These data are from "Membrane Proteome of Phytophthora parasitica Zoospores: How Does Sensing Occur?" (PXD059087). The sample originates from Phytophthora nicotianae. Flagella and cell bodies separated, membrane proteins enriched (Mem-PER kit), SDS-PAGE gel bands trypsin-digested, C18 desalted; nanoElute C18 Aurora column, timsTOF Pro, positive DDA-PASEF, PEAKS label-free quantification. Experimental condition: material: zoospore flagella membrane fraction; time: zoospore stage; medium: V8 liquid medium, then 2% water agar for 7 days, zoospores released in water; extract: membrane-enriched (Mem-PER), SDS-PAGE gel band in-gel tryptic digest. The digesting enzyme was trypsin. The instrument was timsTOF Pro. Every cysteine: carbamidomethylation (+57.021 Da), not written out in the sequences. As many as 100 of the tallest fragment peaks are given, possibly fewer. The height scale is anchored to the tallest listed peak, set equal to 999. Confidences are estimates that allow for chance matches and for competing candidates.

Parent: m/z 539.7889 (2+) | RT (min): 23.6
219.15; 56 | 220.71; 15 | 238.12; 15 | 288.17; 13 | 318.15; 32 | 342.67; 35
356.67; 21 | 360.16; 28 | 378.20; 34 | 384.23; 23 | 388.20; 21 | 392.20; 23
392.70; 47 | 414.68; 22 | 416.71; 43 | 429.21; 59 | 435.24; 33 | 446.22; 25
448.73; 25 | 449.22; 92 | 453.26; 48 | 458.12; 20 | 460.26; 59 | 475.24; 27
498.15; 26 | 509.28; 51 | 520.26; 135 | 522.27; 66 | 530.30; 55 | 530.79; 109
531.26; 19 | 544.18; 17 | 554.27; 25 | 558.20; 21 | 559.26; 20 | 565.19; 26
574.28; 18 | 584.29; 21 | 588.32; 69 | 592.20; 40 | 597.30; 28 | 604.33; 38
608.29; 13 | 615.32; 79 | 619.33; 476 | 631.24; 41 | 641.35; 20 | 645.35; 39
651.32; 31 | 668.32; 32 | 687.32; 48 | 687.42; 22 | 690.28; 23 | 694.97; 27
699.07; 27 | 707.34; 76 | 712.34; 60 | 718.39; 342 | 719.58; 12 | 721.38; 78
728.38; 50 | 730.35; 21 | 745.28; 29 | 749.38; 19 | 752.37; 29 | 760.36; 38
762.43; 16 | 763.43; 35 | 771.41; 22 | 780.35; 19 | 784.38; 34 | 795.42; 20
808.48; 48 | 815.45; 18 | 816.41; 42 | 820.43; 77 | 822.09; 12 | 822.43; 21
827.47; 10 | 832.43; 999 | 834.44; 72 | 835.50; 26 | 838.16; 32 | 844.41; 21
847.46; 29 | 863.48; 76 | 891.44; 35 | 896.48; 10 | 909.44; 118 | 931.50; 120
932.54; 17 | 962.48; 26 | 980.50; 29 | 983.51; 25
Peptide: FVNVVAGMGGK [high]
Modified residues: none
Chemical formula: C48H79N13O13S
Error: -0.8 ppm
Matched intensity: 44%
Bond coverage: 6 of 10
Neutral mass: 1077.563 Da
Residues whose order the peaks leave open: F1-V2, M8-K11
Fragment assignments:
a2 219.15
internal NVVA 384.23
y4 392.20
y5 449.22
b4 460.26
y6 520.26
precursor-H2O^2 530.79
y7 619.33
y8 718.39
y9 832.43